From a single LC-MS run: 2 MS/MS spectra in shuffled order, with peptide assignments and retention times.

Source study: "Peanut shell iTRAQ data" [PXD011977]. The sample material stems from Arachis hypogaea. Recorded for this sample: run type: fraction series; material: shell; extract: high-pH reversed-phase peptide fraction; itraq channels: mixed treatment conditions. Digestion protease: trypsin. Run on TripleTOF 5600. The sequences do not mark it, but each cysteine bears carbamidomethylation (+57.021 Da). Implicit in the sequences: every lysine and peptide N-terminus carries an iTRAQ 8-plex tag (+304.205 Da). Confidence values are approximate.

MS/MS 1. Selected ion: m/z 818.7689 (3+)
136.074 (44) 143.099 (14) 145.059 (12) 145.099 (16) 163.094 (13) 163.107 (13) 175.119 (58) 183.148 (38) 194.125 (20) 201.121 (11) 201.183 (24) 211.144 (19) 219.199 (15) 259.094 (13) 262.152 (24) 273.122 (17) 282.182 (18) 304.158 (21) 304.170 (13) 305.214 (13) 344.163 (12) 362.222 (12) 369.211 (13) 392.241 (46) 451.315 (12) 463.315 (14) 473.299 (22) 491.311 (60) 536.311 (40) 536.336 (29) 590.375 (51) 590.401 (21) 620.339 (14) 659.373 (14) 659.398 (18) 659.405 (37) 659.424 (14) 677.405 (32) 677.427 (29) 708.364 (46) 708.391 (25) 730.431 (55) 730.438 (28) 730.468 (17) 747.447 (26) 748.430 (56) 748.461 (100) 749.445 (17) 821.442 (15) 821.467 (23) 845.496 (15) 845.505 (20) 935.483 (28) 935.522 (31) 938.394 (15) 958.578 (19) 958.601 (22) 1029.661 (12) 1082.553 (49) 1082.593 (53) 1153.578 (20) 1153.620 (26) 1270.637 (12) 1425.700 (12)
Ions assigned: 175.119 y1, 536.311 y4, 708.364 y6, 821.442 y7, 935.483 y8, 1082.553 y9, 1153.620 y10, 1425.700 y13, 392.241 b1, 491.311 b2, 590.375 b3, 677.405 b4, 748.461 b5, 845.505 b6, 958.578 b7, 473.299 b2-H2O, 659.405 b4-H2O, 730.438 b5-H2O, 463.315 a2, 145.059 internal SG, 183.148 internal PI-CO, 211.144 internal PI, 369.211 internal SAPI, 136.074 Imm-Y
Likeliest peptide: SVVSAPIASGQAFNIGN(+0.98)YVVR (confident)
Retention time: 41.4 min

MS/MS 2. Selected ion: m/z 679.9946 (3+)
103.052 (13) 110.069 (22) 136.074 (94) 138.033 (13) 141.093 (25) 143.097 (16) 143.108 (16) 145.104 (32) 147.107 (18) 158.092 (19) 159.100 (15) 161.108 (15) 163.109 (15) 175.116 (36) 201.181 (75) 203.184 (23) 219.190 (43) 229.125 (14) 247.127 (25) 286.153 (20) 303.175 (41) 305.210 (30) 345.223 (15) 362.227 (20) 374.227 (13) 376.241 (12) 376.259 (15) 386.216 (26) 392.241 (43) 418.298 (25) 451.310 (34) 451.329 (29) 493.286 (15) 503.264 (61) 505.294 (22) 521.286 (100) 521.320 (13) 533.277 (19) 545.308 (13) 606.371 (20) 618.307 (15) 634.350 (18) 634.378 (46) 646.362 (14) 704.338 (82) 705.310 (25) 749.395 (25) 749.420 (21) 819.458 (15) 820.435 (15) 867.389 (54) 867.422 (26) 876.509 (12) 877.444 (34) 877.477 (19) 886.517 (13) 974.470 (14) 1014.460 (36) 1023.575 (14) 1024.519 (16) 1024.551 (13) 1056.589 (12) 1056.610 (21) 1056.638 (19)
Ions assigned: 175.116 y1, 303.175 y2, 503.264 y4, 704.338 y6, 867.389 y7, 1014.460 y8, 392.241 b1, 521.286 b2, 634.378 b3, 749.395 b4, 820.435 b5, 877.444 b6, 1024.519 b7, 158.092 y1-NH3, 286.153 y2-NH3, 493.286 a2, 606.371 a3, 136.074 Imm-Y, 305.210 whole tag
Likeliest peptide: SEIN(+0.98)AGFFYSNAEQR (confident)
Retention time: 26.4 min